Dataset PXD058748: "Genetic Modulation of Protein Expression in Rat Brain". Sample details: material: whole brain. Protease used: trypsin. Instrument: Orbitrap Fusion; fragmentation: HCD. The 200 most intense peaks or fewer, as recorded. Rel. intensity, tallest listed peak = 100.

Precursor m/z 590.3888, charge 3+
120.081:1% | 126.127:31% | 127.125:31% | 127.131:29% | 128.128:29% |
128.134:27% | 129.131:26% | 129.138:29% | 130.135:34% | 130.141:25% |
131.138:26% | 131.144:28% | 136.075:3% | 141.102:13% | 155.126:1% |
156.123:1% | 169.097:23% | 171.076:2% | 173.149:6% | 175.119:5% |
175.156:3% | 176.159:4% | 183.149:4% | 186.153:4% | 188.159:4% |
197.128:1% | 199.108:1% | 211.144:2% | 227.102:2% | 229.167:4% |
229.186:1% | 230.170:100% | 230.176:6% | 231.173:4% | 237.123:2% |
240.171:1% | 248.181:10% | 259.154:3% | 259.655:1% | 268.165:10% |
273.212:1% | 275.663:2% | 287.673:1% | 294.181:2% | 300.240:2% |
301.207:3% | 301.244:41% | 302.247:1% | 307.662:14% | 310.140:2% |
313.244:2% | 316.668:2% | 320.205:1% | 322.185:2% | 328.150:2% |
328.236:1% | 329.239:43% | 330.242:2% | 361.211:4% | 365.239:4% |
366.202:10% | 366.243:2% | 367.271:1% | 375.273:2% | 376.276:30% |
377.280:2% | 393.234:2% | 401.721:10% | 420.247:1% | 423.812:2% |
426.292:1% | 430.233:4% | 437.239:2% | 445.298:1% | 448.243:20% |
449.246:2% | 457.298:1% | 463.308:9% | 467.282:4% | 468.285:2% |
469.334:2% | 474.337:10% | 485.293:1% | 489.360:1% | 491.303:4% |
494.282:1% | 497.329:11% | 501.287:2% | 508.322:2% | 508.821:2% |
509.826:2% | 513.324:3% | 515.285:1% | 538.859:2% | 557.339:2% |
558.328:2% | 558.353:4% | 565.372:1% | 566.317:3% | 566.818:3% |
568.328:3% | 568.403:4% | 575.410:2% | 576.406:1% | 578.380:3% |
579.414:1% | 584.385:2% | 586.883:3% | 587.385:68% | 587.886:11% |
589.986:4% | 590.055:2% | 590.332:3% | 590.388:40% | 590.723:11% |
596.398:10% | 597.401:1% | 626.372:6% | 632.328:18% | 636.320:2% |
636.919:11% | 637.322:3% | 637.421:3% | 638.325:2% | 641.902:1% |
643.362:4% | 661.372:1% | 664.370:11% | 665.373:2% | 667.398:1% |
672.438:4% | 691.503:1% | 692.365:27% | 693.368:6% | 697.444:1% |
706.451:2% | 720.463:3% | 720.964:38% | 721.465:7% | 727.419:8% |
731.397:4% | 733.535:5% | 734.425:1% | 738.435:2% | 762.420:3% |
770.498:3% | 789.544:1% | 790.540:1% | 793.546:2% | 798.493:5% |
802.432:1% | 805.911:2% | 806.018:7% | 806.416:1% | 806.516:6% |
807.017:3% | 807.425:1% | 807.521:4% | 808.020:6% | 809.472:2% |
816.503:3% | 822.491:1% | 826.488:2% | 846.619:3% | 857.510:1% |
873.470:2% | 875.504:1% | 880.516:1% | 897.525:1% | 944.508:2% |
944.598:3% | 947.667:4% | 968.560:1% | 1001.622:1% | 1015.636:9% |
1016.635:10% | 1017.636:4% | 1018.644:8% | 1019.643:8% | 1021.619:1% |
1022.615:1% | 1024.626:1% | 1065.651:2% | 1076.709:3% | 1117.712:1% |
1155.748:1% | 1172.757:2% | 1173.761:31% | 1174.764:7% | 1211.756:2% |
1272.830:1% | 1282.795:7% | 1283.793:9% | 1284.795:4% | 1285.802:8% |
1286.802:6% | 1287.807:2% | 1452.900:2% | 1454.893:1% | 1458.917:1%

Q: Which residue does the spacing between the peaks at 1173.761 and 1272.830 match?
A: A gap of 99.069 fits valine (V), residue mass 99.068.

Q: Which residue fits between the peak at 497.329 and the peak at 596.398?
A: Here the gap is 99.069, a match for valine (V) with its residue mass of 99.068.

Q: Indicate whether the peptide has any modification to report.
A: Yes. To report: a TMT 6/10/11-plex tag on the N-terminus, a TMT 6/10/11-plex tag on K9 and a TMT 6/10/11-plex tag on K10.

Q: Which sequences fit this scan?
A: [+229.1629]-VPAVPETLK[+229.1629]K[+229.1629] (0.99)

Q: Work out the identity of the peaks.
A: cleaved tag 230.17, y6(2+) 587.39, b1 329.24, a1 301.24, precursor(3+) 590.39, y9(2+) 720.96, reporter 130.14, y6 1173.76, reporter 127.13, reporter 126.13, y1 376.28, reporter 129.14, reporter 128.13, reporter 127.13, reporter 131.14, reporter 128.13, reporter 129.13, reporter 131.14, reporter 130.14, y6(2+) iso1 587.89, b3 497.33, y7(2+) 636.92, precursor(3+) iso1 590.72, b4 596.40, int(PAV) 268.17, y4(2+) 474.34, y9(2+) iso1 721.47, y6 iso1 1174.76, y2 733.54, int(PETLK[+229.1629]) 798.49, a4 568.40, y4 947.67, y8(2+) 672.44, cleaved tag iso1 231.17, y3 846.62, y5 1076.71, y7(2+) iso1 637.42, int(PET) 328.15, a3 469.33, y3(2+) 423.81, precursor-18(3+) 584.39, y5(2+) 538.86, y1 iso1 377.28, b1 iso1 330.24, int(PET-18) 310.14, b2 426.29, y6-18 1155.75, y2(2+) 367.27, y7 1272.83, a1 iso1 302.25, b6 822.49, b4 iso1 597.40, b9(2+) 697.44

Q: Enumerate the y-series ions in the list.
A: y1, y2, y3, y4, y5, y6, y7, y8 and y9.

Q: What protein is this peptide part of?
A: Large ribosomal subunit protein uL30 (Rpl7, P05426), residues 23 to 32; it is shared, with other genes numbering 3.

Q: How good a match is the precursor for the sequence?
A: Calc. m/z 590.3883, error +0.8 ppm.